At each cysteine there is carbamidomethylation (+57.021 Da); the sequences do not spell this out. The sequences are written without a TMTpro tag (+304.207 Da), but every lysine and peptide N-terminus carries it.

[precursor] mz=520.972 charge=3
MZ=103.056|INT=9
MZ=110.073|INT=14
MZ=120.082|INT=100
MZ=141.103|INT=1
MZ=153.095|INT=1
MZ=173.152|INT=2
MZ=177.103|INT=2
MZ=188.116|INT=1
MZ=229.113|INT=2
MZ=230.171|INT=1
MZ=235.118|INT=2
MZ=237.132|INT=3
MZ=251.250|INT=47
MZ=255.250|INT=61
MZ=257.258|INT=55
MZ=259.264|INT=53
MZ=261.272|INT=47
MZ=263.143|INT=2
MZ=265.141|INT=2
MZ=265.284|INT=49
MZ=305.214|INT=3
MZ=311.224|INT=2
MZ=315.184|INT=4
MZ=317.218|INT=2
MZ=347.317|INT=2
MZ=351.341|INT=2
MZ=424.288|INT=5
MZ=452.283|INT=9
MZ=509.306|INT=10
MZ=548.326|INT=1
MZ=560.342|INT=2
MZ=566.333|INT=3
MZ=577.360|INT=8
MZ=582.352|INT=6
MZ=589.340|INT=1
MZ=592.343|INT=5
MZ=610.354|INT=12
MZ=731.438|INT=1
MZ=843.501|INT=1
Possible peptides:
- FGTFGGLGS[Dehydrated]K	35%
Neutral mass: 1559.894 Da
Marked peaks:
120.08  Imm-F
610.35  b3
509.31  b2
452.28  b1
577.36  y3
582.35  a3
424.29  a1
592.34  b3-18
305.21  cleaved tag
560.34  y3-17

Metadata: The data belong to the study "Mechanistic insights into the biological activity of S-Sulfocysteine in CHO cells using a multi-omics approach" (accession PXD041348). Species sampled: Cricetulus griseus. Sample details: run type: fraction series; strain: CHO-K1 GS; material: cells; extract: tryptic peptides, high pH reversed-phase fraction; fraction: fraction 4. The proteins were cleaved with trypsin. Acquisition was done on timsTOF Pro.